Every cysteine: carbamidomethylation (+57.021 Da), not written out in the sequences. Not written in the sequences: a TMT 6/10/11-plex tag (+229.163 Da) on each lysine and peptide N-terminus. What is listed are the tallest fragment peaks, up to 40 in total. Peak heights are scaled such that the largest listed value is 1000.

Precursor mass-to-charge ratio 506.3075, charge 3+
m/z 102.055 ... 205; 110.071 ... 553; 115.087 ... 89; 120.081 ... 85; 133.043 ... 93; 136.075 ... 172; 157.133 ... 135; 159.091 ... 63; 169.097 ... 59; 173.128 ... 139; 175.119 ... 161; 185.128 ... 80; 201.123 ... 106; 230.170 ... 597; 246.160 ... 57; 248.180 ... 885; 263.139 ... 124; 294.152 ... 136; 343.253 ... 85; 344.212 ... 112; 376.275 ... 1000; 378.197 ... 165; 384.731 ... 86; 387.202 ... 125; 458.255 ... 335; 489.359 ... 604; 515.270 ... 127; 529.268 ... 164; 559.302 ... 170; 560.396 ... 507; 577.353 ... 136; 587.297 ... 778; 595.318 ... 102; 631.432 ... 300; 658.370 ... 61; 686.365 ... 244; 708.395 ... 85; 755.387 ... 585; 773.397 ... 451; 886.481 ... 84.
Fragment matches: 376.275 [y1+] | 489.359 [y2+] | 560.396 [y3+] | 631.432 [y4+] | 344.212 [b1+] | 458.255 [b2+] | 587.297 [b3+] | 686.365 [b4+] | 773.397 [b5+] | 886.481 [b6+] | 755.387 [b5-H2O+] | 559.302 [a3+] | 658.370 [a4+] | 157.133 [int LA-CO] | 173.128 [int SL-CO] | 185.128 [int LA] | 201.123 [int SL] | 102.055 [Imm-E] | 230.170 [tag ion]
Assignment: NNEVSLAALK
How sure: firm, 99%
PTMs: only the fixed ones
Precursor error: -1.3 ppm
Share of listed intensity explained: 65%
Bonds covered: 9 of 9
Protein match: Protein MON2 homolog (Mon2, Q80TL7)
Location: 1156-1165
Observed mass: 1515.901 Da
Order taken from the database: none

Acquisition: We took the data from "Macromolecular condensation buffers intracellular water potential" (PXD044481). The sample was obtained from Mus musculus. Sample conditions: material: primary lung fibroblasts; tmt channels: control, hypoosmotic, hyperosmotic, low temperature, high temperature (duplicates) mixed in one run. The digesting enzyme was trypsin. Instrument and fragmentation method: Q Exactive, HCD.